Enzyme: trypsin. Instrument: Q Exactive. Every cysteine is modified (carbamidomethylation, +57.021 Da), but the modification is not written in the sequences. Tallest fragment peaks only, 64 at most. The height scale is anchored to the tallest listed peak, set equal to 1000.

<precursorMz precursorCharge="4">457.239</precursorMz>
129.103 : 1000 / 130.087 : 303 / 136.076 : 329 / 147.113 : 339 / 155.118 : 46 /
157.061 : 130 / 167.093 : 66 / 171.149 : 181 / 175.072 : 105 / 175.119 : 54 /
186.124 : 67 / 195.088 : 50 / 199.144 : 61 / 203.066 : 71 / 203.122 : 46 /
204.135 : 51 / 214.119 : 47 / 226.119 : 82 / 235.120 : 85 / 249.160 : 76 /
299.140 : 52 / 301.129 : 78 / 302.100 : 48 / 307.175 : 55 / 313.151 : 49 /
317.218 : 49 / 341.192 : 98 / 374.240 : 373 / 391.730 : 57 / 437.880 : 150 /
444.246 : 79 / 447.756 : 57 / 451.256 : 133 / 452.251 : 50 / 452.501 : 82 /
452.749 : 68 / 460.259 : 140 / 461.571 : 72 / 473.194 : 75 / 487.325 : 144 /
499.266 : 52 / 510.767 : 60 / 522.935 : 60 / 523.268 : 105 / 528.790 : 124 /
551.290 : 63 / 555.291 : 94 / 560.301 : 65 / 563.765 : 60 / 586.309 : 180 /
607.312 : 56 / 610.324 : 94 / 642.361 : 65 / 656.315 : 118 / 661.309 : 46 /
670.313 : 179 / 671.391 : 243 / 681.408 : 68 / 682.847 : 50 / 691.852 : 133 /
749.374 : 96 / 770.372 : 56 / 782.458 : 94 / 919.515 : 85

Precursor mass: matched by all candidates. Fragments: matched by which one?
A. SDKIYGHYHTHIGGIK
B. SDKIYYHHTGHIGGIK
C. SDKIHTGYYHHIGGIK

B
Matches among the b and y ions: 13 for A, 20 for B and 11 for C.

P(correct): 99%
What each peak is:
129.103,y1-H2O
130.087,y1-NH3
136.076,Imm-Y
147.113,y1
167.093,GH-CO internal
175.072,a2
195.088,GH internal
203.066,b2
301.129,YH internal
307.175,y9+++
313.151,b3-H2O
317.218,y3
374.240,y4
391.730,y8++
444.246,b4
451.256,y9-H2O++
460.259,y9++
461.571,y12+++
487.325,y5
499.266,y13+++
528.790,y10++
607.312,b5
610.324,y11++
661.309,b11-H2O++
670.313,b11++
681.408,y7
682.847,y12-H2O++
691.852,y12++
770.372,b6
782.458,y8
919.515,y9